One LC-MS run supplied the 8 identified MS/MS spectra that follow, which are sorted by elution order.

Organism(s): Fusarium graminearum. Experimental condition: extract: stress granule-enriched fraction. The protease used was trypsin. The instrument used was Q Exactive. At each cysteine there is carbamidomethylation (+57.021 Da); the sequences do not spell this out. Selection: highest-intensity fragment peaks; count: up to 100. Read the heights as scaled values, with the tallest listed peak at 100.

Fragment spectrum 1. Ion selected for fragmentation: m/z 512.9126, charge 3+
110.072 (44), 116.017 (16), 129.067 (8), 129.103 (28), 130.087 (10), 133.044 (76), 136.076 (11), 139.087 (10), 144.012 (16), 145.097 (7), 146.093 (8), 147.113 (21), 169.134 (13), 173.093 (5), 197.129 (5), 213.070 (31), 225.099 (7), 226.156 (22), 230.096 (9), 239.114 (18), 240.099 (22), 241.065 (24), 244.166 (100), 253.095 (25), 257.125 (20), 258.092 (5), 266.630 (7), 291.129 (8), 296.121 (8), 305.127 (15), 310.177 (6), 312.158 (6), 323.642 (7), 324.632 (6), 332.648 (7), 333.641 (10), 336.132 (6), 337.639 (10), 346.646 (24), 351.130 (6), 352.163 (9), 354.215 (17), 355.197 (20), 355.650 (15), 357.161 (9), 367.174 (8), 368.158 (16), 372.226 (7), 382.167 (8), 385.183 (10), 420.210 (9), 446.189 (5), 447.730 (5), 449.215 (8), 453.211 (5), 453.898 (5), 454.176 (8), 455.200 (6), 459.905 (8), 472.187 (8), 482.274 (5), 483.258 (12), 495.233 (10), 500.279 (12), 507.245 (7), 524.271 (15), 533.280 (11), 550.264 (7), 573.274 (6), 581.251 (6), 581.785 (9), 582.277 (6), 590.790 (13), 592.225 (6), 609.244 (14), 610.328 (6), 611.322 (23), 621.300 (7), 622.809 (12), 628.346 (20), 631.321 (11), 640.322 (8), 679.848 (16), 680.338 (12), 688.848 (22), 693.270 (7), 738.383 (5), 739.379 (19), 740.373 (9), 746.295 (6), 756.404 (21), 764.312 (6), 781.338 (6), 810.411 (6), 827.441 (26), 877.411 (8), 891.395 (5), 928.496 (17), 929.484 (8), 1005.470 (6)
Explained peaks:
147.113: y1
244.166: y2
372.226: y3
500.279: y4
628.346: y5
756.404: y6
827.441: y7
928.496: y8
533.280: y9++
590.790: y10++
640.322: y11++
688.848: y12++
258.092: b2
357.161: b3
472.187: b4
609.244: b5
305.127: b5++
355.650: b6++
781.338: b7
455.200: b8++
129.103: y1-H2O
130.087: y1-NH3
226.156: y2-H2O
354.215: y3-H2O
355.197: y3-NH3
482.274: y4-H2O
483.258: y4-NH3
611.322: y5-NH3
739.379: y6-NH3
810.411: y7-NH3
524.271: y9-H2O++
581.785: y10-H2O++
582.277: y10-NH3++
631.321: y11-H2O++
679.848: y12-H2O++
680.338: y12-NH3++
454.176: b4-H2O
296.121: b5-H2O++
346.646: b6-H2O++
382.167: b7-H2O++
891.395: b8-H2O
446.189: b8-H2O++
133.044: a1
230.096: a2
581.251: a5
507.245: parent-NH3+++
145.097: internal TA-CO
169.134: internal PV-CO
173.093: internal TA
197.129: internal PV
225.099: internal DH-CO
239.114: internal HT
253.095: internal DH
257.125: internal QQ
312.158: internal PVD
352.163: internal VDH
385.183: internal QQQ
449.215: internal PVDH
453.211: internal VDHT
550.264: internal PVDHT
621.300: internal PVDHTA
110.072: Imm-H
Best candidate: CPVDHTAQQQQPK - very high
Bond coverage: 12 of 12
Observed mass: 1535.716 Da
Residues whose order the peaks leave open: none

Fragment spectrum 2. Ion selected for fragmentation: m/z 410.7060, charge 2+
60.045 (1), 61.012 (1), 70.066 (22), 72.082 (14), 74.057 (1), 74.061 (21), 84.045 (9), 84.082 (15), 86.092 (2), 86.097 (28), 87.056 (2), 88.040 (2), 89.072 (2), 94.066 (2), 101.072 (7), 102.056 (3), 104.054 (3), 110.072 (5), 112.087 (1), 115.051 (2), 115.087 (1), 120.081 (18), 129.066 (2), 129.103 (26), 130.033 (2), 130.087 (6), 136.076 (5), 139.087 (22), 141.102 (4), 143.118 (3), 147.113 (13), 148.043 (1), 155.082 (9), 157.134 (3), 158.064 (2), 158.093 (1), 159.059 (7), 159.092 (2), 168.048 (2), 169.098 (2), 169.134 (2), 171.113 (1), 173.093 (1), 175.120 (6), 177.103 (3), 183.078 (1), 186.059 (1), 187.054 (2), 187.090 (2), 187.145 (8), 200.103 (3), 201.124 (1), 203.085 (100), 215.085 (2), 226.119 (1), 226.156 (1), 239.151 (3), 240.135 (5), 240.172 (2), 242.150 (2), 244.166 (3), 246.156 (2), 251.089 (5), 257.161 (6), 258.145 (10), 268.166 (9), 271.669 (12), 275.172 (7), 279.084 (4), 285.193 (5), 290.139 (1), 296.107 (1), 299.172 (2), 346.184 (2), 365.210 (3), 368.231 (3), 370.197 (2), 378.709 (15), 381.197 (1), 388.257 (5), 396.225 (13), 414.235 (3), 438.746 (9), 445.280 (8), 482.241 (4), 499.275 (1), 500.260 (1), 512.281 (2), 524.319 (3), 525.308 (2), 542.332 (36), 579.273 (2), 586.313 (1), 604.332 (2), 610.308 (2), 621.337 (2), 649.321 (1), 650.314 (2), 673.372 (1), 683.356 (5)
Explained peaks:
147.113: y1
275.172: y2
388.257: y3
445.280: y4
542.332: y5
271.669: y5++
673.372: y6
279.084: b2
129.103: y1-H2O
130.087: y1-NH3
257.161: y2-H2O
258.145: y2-NH3
525.308: y5-NH3
215.085: b2-CH4SO
482.241: b5-CH4SO
610.308: b6-CH4SO
251.089: a2
378.709: parent-CH4SO++
268.166: internal PGL
299.172: internal GLQ
396.225: internal PGLQ
70.066: Imm-P
84.045: Imm-Q-NH3
84.082: Imm-K-NH3
86.097: Imm-L/I
101.072: Imm-Q
104.054: Imm-M
Best candidate: M(+15.99)MPGLQK - high
Bond coverage: 6 of 6
Observed mass: 819.397 Da
Residues whose order the peaks leave open: none

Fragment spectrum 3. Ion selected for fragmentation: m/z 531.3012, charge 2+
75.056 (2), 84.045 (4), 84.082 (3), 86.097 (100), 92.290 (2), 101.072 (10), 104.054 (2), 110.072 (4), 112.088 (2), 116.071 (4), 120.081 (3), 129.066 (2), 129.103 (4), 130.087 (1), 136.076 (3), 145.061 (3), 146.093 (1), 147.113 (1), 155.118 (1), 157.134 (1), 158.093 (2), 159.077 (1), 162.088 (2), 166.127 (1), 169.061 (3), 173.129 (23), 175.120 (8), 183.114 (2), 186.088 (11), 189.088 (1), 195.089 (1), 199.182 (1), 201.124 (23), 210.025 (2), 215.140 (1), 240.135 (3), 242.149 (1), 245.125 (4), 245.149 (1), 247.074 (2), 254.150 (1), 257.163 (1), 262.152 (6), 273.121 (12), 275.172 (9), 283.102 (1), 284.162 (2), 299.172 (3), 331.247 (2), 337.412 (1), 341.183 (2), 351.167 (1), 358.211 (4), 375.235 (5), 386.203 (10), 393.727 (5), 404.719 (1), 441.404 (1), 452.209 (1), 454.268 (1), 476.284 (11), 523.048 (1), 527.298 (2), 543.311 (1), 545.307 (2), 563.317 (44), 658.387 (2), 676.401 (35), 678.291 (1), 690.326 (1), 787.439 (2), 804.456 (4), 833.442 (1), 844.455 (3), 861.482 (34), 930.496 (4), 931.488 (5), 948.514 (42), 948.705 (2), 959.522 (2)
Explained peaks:
175.120: y1
262.152: y2
375.235: y3
476.284: y4
563.317: y5
676.401: y6
804.456: y7
861.482: y8
948.514: y9
201.124: b2
386.203: b4
158.093: y1-NH3
245.125: y2-NH3
358.211: y3-NH3
545.307: y5-H2O
658.387: y6-H2O
787.439: y7-NH3
393.727: y7-H2O++
844.455: y8-NH3
930.496: y9-H2O
931.488: y9-NH3
183.114: b2-H2O
240.135: b3-H2O
173.129: a2
145.061: internal SG
186.088: internal GQ
189.088: internal ST
215.140: internal TI
242.149: internal QL
273.121: internal SGQ
299.172: internal GQL
84.045: Imm-Q-NH3
86.097: Imm-L/I
101.072: Imm-Q
112.088: Imm-R-NH3
Best candidate: ISGQLSTISR - very high
Bond coverage: 9 of 9
Observed mass: 1060.588 Da
Residues whose order the peaks leave open: none

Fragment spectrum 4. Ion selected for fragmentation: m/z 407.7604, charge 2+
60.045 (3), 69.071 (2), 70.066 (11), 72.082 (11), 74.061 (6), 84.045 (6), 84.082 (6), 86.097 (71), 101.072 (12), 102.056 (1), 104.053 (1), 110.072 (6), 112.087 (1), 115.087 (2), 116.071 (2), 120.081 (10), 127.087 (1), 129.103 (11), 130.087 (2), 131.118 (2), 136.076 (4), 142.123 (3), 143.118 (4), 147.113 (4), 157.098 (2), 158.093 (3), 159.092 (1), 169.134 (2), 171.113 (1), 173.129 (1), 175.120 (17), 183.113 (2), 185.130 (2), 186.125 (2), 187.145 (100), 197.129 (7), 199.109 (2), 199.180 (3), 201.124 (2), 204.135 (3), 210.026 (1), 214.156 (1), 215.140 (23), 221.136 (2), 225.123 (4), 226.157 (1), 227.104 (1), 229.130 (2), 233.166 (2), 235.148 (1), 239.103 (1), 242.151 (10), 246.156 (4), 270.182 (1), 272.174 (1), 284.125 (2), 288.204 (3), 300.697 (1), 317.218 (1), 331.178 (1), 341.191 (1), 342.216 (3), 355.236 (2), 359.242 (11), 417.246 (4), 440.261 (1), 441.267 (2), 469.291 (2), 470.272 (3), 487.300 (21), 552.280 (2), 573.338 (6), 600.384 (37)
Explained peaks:
175.120: y1
246.156: y2
359.242: y3
487.300: y4
600.384: y5
300.697: y5++
215.140: b2
158.093: y1-NH3
229.130: y2-NH3
342.216: y3-NH3
469.291: y4-H2O
470.272: y4-NH3
197.129: b2-H2O
74.061: a1
187.145: a2
185.130: internal IA
214.156: internal IQ-CO
242.151: internal IQ
355.236: internal IIQ
84.045: Imm-Q-NH3
86.097: Imm-L/I
101.072: Imm-Q
112.087: Imm-R-NH3
Best candidate: TIIQIAR - very high
Bond coverage: 5 of 6
Observed mass: 813.506 Da
Residues whose order the peaks leave open: T1-I2

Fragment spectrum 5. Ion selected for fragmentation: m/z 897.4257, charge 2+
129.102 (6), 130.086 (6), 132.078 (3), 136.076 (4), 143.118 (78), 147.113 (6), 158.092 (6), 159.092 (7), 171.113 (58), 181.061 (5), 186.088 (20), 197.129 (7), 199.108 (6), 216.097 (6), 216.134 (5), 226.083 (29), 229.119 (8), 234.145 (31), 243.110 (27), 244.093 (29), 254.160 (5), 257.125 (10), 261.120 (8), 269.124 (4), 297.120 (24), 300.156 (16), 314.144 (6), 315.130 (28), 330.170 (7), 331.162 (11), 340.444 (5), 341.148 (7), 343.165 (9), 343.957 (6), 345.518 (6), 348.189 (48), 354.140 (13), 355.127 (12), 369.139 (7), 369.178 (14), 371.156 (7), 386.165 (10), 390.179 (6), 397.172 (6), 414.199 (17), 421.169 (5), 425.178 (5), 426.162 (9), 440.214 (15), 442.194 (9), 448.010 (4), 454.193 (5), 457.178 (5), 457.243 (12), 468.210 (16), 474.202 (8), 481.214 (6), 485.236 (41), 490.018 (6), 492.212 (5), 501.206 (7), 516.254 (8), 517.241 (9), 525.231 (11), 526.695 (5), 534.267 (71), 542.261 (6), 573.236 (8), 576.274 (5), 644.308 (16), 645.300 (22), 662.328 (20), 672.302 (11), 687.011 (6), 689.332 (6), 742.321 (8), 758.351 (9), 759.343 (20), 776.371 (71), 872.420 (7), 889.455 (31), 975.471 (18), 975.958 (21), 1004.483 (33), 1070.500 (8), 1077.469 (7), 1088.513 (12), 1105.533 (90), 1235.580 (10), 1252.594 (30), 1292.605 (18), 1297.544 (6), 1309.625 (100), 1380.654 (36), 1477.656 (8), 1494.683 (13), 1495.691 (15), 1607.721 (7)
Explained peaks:
147.113: y1
234.145: y2
348.189: y3
534.267: y4
662.328: y5
776.371: y6
889.455: y7
1004.483: y8
1105.533: y9
1252.594: y10
1309.625: y11
1380.654: y12
171.113: b2
300.156: b3
414.199: b4
485.236: b5
542.261: b6
689.332: b7
129.102: y1-H2O
130.086: y1-NH3
216.134: y2-H2O
331.162: y3-NH3
516.254: y4-H2O
517.241: y4-NH3
644.308: y5-H2O
645.300: y5-NH3
758.351: y6-H2O
759.343: y6-NH3
872.420: y7-NH3
1088.513: y9-NH3
1235.580: y10-NH3
1292.605: y11-NH3
1477.656: y13-NH3
397.172: b4-NH3
468.210: b5-NH3
525.231: b6-NH3
672.302: b7-NH3
143.118: a2
457.243: a5
158.092: internal NA-CO
186.088: internal NA
216.097: internal EN-CO
226.083: internal EN-H2O
229.119: internal VE
243.110: internal NQ
244.093: internal EN
297.120: internal ENA-H2O
315.130: internal ENA
343.165: internal VEN
390.179: internal NAGF
159.092: Imm-W
Best candidate: AVENAGFTDINQWNSK - very high
Bond coverage: 14 of 15
Observed mass: 1792.837 Da
Residues whose order the peaks leave open: A1-V2

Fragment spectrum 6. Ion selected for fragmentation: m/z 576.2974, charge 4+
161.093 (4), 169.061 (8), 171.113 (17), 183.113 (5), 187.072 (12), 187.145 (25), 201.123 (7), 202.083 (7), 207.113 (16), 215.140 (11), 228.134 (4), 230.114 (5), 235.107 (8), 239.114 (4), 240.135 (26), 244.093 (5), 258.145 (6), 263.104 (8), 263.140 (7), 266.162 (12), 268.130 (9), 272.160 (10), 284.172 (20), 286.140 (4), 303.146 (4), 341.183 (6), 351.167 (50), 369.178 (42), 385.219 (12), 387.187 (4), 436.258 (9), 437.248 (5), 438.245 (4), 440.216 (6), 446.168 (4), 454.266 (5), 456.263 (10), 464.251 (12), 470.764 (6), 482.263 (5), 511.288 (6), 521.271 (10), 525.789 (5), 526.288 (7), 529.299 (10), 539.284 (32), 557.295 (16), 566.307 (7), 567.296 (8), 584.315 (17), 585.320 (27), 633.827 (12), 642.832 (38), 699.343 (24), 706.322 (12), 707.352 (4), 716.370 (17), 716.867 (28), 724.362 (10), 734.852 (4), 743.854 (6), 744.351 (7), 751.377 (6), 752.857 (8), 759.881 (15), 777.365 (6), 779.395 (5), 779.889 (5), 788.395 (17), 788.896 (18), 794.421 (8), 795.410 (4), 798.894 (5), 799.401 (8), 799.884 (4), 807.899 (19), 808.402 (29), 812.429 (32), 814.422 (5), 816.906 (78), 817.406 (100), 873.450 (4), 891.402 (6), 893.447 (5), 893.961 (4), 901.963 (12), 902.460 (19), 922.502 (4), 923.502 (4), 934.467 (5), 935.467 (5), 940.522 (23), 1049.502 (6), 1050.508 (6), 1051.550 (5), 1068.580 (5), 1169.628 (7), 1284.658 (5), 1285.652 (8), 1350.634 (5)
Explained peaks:
284.172: y2
385.219: y3
456.263: y4
584.315: y5
699.343: y6
812.429: y7
940.522: y8
470.764: y8++
1068.580: y9
1169.628: y10
585.320: y10++
1284.658: y11
642.832: y11++
716.370: y12++
759.881: y13++
788.395: y14++
816.906: y15++
873.450: y16++
901.963: y17++
187.072: b2
286.140: b3
387.187: b4
557.295: b6
266.162: y2-H2O
438.245: y4-H2O
566.307: y5-H2O
567.296: y5-NH3
794.421: y7-H2O
795.410: y7-NH3
922.502: y8-H2O
923.502: y8-NH3
1051.550: y9-NH3
525.789: y9-H2O++
526.288: y9-NH3++
633.827: y11-H2O++
707.352: y12-H2O++
751.377: y13-NH3++
779.395: y14-H2O++
779.889: y14-NH3++
807.899: y15-H2O++
808.402: y15-NH3++
893.447: y17-NH3++
169.061: b2-H2O
268.130: b3-H2O
369.178: b4-H2O
482.263: b5-H2O
539.284: b6-H2O
258.145: a3
529.299: a6
171.113: internal LG
183.113: internal VT-H2O
187.145: internal TL-CO
201.123: internal VT
202.083: internal GGS
207.113: internal SF-CO
215.140: internal TL
228.134: internal GLG
230.114: internal TQ
235.107: internal SF
239.114: internal TH
244.093: internal DQ
263.104: internal FD
272.160: internal TLG
716.867: y12++ isotope
788.896: y14++ isotope
817.406: y15++ isotope
902.460: y17++ isotope
1285.652: y11 isotope
Best candidate: EGVTLGLGGSFDTQKLDQATHK - very high
Bond coverage: 19 of 21
Observed mass: 2301.160 Da
Residues whose order the peaks leave open: E1-G2, H21-K22

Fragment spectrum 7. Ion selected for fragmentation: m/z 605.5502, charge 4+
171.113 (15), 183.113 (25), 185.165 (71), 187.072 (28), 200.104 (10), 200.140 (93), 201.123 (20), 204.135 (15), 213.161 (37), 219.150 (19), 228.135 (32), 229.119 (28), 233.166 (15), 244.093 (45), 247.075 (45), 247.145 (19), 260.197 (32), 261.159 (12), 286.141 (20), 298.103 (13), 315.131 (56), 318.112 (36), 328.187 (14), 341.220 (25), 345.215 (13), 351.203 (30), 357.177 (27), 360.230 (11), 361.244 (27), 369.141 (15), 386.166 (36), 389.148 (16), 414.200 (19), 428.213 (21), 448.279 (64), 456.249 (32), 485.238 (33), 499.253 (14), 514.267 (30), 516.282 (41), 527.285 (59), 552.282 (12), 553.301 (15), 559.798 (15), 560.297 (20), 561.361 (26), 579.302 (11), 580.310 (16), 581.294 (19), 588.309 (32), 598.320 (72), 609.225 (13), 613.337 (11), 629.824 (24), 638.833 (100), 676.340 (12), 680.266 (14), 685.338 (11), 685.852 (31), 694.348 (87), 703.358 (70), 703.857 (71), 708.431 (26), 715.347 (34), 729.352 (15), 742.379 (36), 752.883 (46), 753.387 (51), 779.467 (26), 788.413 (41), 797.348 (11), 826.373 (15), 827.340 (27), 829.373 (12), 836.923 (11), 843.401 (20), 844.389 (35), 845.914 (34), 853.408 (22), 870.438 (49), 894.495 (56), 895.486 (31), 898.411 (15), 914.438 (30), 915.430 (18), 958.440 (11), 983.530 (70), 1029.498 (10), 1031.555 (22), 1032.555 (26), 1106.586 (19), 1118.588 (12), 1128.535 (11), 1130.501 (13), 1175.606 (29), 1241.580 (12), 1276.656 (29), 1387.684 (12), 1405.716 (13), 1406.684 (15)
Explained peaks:
260.197: y2
361.244: y3
448.279: y4
561.361: y5
708.431: y6
779.467: y7
894.495: y8
1031.555: y9
516.282: y9++
1118.588: y10
559.798: y10++
1175.606: y11
588.309: y11++
1276.656: y12
638.833: y12++
1405.716: y13
703.358: y13++
752.883: y14++
788.413: y15++
845.914: y16++
213.161: b2
328.187: b3
456.249: b4
527.285: b5
598.320: b6
729.352: b7
844.389: b8
915.430: b9
579.302: y11-H2O++
629.824: y12-H2O++
1387.684: y13-H2O
694.348: y13-H2O++
836.923: y16-H2O++
580.310: b6-H2O
581.294: b6-NH3
826.373: b8-H2O
898.411: b9-NH3
1128.535: b22-NH3++
185.165: a2
171.113: internal AV
183.113: internal IS-H2O
187.072: internal DA
200.104: internal QA
201.123: internal IS
229.119: internal ID
233.166: internal FI-CO
244.093: internal DQ
247.075: internal MD
261.159: internal FI
286.141: internal DAV
315.131: internal DQA
318.112: internal AMD
357.177: internal IDQ
386.166: internal DQAA
389.148: internal AAMD
428.213: internal IDQA
560.297: y10++ isotope
703.857: y13++ isotope
753.387: y14++ isotope
1032.555: y9 isotope
Best candidate: VIDQAAMDAVETGSHDAFISTLK - very high
Bond coverage: 20 of 22
Observed mass: 2418.172 Da
Residues whose order the peaks leave open: V1-I2, L22-K23
Further peaks fit a co-eluting peptide: NLLQEVYFGK (2+), giving y2 204.135, b2 228.135, b3 341.220, y3 351.203, y4 514.267, y5 613.337, y6 742.379, y7 870.438

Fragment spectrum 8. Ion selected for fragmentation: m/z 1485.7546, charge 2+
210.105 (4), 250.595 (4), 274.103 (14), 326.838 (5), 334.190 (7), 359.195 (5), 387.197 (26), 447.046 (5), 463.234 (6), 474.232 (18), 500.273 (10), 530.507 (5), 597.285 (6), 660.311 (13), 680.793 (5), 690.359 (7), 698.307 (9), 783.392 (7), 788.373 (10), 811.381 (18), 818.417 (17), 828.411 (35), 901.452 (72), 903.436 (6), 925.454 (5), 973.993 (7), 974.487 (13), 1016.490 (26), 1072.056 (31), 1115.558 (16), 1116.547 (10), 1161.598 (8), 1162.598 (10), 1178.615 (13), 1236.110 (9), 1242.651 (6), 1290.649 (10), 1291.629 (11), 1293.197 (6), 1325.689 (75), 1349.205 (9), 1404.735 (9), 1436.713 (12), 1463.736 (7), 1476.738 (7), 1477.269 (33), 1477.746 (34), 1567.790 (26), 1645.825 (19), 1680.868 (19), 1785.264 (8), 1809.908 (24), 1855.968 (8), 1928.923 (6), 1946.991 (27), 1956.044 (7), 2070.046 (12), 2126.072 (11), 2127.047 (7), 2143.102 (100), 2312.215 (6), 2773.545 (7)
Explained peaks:
387.197: y3
474.232: y4
660.311: y5
788.373: y6
901.452: y7
1016.490: y8
1115.558: y9
1325.689: y11
1567.790: y13
1680.868: y14
1809.908: y15
1946.991: y16
973.993: y16++
2143.102: y18
1072.056: y18++
1178.615: y20++
1236.110: y21++
1349.205: y23++
274.103: b3
500.273: b5
828.411: b8
925.454: b9
1161.598: b11
1290.649: b12
1645.825: b15
1855.968: b17
2070.046: b19
1436.713: y12-NH3
2126.072: y18-NH3
597.285: b6-H2O
811.381: b8-NH3
1476.738: parent-H2O++
334.190: internal PVH
463.234: internal PVHE
690.359: internal PVHELN
974.487: y16++ isotope
1162.598: b11 isotope
Best candidate: TGDLLDNVPVHELNQPIVDLQWSPDR - very high
Bond coverage: 17 of 25
Observed mass: 2969.495 Da
Residues whose order the peaks leave open: T1-D3, N7-V8, N14-Q15, P16-I17, P24-R26